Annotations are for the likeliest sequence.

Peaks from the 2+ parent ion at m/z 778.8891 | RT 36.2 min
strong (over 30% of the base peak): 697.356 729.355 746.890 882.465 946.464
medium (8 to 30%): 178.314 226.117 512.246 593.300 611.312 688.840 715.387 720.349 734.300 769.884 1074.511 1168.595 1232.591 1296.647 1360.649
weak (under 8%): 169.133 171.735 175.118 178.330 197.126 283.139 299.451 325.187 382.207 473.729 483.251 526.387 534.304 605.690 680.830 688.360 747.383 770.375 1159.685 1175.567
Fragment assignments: [(175.118, "y1+ +R"), (534.304, "y4+ +M[Oxidation]VL"), (946.464, "y8+"), (473.729, "y8++"), (1074.511, "y9+ +Q"), (1175.567, "y10+ +T"), (1232.591, "y11+ +G"), (1360.649, "y12+ +Q"), (680.830, "y12++"), (729.355, "y13++ +P"), (197.126, "b2+ +VP"), (325.187, "b3+ +Q"), (382.207, "b4+ +G"), (483.251, "b5+ +T"), (611.312, "b6+ +Q"), (882.465, "y8-CH4SO+"), (1168.595, "y11-CH4SO+"), (1296.647, "y12-CH4SO+"), (697.356, "y13-CH4SO++"), (720.349, "y13-H2O++"), (593.300, "b6-H2O+"), (747.383, "b8-H2O+"), (169.133, "a2+"), (746.890, "precursor-CH4SO++"), (769.884, "precursor-H2O++"), (770.375, "precursor-NH3++"), (226.117, "int(PQ)"), (283.139, "int(PQG)"), (512.246, "int(PQGTQ)")]
Rank 1: VPQGTQPGEEM[Oxidation]VLR - firm
Molecular formula: C65H109N19O23S | Monoisotopic mass: 1555.7664 Da | Precursor error: -1.8 ppm | Intensity explained: 85% | Bonds covered: 8 of 13 | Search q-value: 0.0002 | Observed mass: 1555.764 Da | Order taken from the database: P7-E10, M11-L13

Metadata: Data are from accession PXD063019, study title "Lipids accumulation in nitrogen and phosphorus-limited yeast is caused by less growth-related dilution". The study's record names Yarrowia lipolytica and Rhodotorula toruloides. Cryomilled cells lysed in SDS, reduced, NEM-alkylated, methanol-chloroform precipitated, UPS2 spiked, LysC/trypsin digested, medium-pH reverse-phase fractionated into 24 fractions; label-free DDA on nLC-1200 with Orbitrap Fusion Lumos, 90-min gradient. Sample conditions: strain: IFO0880; material: cells; method: label-free data-dependent acquisition, Orbitrap Fusion Lumos. Digested with trypsin. Fragmented using HCD.